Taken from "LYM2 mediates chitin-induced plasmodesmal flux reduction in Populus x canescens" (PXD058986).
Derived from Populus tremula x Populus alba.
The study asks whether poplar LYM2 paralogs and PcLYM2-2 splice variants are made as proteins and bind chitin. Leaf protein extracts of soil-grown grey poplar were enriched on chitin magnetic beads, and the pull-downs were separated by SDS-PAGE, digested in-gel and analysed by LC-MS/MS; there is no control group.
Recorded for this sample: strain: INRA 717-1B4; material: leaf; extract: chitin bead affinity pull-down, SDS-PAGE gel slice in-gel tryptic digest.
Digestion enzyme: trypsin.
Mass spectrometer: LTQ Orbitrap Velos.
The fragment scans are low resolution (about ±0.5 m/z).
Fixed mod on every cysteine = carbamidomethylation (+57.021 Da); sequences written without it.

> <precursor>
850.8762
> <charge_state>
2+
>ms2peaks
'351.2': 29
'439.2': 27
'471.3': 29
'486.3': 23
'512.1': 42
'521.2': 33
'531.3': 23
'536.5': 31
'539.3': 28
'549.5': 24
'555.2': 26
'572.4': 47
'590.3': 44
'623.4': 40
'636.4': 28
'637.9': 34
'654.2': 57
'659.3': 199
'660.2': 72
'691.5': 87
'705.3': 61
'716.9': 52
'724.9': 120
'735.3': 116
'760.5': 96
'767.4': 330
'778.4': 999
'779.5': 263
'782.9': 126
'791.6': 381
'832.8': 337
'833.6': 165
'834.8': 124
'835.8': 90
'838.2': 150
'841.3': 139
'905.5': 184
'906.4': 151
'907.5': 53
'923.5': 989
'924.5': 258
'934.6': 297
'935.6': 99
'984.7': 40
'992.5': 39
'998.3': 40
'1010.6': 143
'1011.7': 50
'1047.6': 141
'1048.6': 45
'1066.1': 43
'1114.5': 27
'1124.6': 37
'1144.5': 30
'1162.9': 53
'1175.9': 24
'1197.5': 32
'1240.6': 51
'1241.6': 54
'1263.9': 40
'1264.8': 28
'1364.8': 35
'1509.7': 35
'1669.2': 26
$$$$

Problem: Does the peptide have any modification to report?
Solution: No reportable modification.

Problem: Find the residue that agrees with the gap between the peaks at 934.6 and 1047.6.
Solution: The interval measures 113.0 and matches leucine or isoleucine (L/I), residue mass 113.1.

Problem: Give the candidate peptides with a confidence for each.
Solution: DYCSQLGVSTENNLT
Certainty: near certain

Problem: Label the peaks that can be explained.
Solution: b3 = 439.2, y5-H2O = 572.4, y5 = 590.3, b5-H2O = 636.4, b5 = 654.2, y6 = 691.5, y7-H2O = 760.5, b6 = 767.4, y7 = 778.4, y7+i = 779.5, b8-H2O = 905.5, b8 = 923.5, b8+i = 924.5, y9 = 934.6, y9+i = 935.6, b9-H2O = 992.5, b9 = 1010.6, b9+i = 1011.7, y10 = 1047.6, y10+i = 1048.6, b11 = 1240.6

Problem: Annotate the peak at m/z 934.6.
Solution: At m/z 934.6 the ion is y9, which denotes the last 9 residues (GVSTENNLT), charge 1+.

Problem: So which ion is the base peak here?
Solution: The peak at m/z 778.4 comes from y7, that is, the last 7 residues (STENNLT), charge 1+.

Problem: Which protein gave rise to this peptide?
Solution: chitinase (A9PH35, Populus trichocarpa), residues 259 to 273 (other genes whose proteins hold it: 1).

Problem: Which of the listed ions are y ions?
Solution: y5, y6, y7, y9 and y10.